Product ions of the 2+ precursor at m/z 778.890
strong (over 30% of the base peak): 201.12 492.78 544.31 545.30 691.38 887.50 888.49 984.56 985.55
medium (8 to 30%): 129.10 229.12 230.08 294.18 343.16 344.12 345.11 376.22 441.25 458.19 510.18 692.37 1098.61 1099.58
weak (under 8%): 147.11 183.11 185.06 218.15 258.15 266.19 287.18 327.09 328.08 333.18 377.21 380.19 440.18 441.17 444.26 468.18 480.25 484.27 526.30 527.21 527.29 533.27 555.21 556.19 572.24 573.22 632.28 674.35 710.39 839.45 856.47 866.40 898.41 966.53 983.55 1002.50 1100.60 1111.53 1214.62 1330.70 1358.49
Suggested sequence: DINDN[+0.9840]PPVFPATQK (very high)
Modified residues: deamidation on N5 | Observed mass: 1555.765 Da | Stretches of unproven order: D1-I2, P7-V8, P10-A11, T12-Q13
Fragment annotation:
y1-H2O: 129.10
y1: 147.11
a2: 201.12
b2: 229.12
ND internal: 230.08
y2-NH3: 258.15
PPV internal: 294.18
b3: 343.16
NDN[+0.9840] internal: 345.11
y3: 376.22
b4-H2O: 440.18
b4-NH3: 441.17
PPVF internal: 441.25
y8++: 444.26
b4: 458.19
y9-NH3++: 484.27
y9++: 492.78
y5-H2O: 526.30
y5-NH3: 527.29
y5: 544.31
b5-H2O: 555.21
b5-NH3: 556.19
b5: 573.22
y6-NH3: 674.35
y6: 691.38
b8: 866.40
y8: 887.50
y9: 984.56
y10: 1099.58
y11: 1214.62

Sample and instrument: This one is from Homo sapiens. The protease here was trypsin. Fragmented using HCD.